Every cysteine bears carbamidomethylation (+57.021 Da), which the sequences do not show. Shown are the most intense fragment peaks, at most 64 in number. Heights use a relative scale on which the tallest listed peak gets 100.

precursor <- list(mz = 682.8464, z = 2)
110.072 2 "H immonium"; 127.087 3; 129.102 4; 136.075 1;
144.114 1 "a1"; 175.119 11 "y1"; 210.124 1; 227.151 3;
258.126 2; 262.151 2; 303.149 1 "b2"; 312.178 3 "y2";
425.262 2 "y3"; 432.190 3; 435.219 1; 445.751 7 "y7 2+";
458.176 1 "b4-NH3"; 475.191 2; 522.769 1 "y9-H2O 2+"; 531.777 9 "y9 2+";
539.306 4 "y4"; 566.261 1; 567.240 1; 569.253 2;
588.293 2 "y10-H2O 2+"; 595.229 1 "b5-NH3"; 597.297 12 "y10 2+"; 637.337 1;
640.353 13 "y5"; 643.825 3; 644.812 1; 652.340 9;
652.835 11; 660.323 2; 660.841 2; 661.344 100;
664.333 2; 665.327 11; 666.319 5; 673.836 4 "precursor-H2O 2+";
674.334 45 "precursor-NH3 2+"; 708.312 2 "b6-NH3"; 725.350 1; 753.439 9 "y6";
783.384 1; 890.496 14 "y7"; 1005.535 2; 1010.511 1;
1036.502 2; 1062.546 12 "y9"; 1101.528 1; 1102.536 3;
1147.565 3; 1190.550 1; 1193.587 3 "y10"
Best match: K(+43.01)MGDHLTNLHR
Match confidence: 80%
Runners-up: (+43.01)-KMGDHLTNLHR (10%)
The site of the modification is ambiguous.
From protein: Ferritin light chain (FTL, P02792); Precursor neutral mass: 1363.678 Da

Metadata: The sample was prepared from Homo sapiens. Sample details: material: colon biopsy tissue; clinical group: severe ulcerative colitis; treatment: none (no infliximab history). The digesting enzyme was trypsin. Peptides were fragmented with HCD and the spectra were recorded on Orbitrap Exploris 480.